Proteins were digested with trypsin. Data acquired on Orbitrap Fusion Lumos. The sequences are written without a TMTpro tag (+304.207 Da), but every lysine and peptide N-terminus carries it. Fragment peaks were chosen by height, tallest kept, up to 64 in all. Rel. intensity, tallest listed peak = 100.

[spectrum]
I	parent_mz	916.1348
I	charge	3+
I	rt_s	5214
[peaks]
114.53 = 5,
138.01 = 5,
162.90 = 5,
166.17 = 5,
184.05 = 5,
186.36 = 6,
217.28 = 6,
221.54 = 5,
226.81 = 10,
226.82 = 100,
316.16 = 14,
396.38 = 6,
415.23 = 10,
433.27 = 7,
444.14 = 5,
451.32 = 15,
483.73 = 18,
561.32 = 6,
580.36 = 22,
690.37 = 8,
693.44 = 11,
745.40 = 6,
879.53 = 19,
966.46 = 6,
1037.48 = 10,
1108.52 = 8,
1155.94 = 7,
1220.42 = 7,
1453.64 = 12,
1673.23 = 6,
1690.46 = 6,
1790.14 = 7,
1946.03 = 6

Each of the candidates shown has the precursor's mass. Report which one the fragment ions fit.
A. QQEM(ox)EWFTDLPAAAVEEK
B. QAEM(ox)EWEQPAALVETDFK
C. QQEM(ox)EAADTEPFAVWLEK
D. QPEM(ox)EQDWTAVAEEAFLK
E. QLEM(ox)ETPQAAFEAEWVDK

Candidate C: QQEM(ox)EAADTEPFAVWLEK.

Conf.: confident
Annotation:
m/z 580.36: y2
m/z 879.53: y4
m/z 451.32: y1
m/z 316.16: PFA internal
m/z 1453.64: b10
m/z 693.44: y3
m/z 415.23: PFAV internal
m/z 1037.48: b6
m/z 690.37: b3
m/z 1108.52: b7
m/z 433.27: b1
m/z 966.46: b5
m/z 561.32: b2